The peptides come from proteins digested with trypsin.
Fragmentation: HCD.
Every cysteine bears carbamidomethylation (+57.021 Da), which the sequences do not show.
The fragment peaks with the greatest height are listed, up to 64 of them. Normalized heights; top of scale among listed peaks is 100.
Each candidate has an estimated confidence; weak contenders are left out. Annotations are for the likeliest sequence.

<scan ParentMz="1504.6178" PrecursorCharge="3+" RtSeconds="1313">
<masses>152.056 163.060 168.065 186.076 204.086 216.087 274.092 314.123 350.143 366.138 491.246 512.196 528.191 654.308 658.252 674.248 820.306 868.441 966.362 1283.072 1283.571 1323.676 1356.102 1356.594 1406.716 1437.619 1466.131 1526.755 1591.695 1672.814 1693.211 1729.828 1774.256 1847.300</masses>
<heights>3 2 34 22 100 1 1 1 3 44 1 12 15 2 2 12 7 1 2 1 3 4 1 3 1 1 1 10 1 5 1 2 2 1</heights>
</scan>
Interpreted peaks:
* 168.065 = HexNAc-2H2O
* 186.076 = HexNAc-H2O
* 204.086 = HexNAc
* 366.138 = HexHexNAc
* 491.246 = y4
* 512.196 = HexHexNAcFuc
* 528.191 = Hex2HexNAc
* 654.308 = y5
* 868.441 = y7
* 1323.676 = Y0
* 1526.755 = Y1
* 1672.814 = Y1+Fuc
* 1729.828 = Y2
Match: IVN[+3188.1418]ETLYENTK (90%)
Calculated monoisotopic mass: 4510.8136 Da
Matched intensity: 83%
Observed mass: 4510.832 Da